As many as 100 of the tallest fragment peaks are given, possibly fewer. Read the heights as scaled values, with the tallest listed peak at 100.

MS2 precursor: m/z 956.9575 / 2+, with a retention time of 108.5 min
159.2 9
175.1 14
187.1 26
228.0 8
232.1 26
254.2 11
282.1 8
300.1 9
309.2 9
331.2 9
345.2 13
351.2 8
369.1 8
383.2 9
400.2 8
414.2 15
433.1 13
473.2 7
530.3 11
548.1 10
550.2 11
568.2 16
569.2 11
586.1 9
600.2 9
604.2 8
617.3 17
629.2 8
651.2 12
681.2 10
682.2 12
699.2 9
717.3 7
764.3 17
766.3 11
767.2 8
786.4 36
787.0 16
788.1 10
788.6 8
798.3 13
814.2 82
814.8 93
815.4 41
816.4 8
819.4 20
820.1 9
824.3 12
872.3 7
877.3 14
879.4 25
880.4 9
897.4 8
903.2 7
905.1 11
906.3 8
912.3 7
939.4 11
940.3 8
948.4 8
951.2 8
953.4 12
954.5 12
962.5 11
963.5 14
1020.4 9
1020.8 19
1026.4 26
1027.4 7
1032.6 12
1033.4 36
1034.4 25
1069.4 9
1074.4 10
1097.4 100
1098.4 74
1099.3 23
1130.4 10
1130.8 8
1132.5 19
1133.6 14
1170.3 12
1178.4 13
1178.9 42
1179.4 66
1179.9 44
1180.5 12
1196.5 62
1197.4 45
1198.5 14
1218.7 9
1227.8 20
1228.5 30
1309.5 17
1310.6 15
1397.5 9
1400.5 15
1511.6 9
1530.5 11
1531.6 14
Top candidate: SVSENSLVAM[Oxidation]DFSGQIGR [confident]
PTMs: oxidation on M10; Calculated monoisotopic mass: 1911.8996 Da; Precursor error: +0.4 ppm; Intensity explained: 31%; Backbone bonds with an ion: 13 of 17; Taxon: Mus musculus; Precursor neutral mass: 1911.900 Da; Order taken from the database: S1-V2, S3-S6
Peak annotations: 175.1: y1; 232.1: y2; 345.2: y3; 473.2: y4; 530.3: y5; 617.3: y6; 764.3: y7; 879.4: y8; 1026.4: y9; 1097.4: y10; 1196.5: y11; 1309.5: y12; 187.1: b2; 604.2: b6; 717.3: b7; 1178.4: y11-H2O; 586.1: b6-H2O; 798.3: b8-H2O; 880.4: y8 isotope; 1027.4: y9 isotope; 1098.4: y10 isotope; 1197.4: y11 isotope; 1310.6: y12 isotope

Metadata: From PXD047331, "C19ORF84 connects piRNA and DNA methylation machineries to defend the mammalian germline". organism=Mus musculus. Proteolytic enzyme: trypsin. Mass spectrometer: Orbitrap Fusion Lumos. Fragmentation method: HCD. Low-resolution MS/MS; allow 0.5 m/z on fragment masses.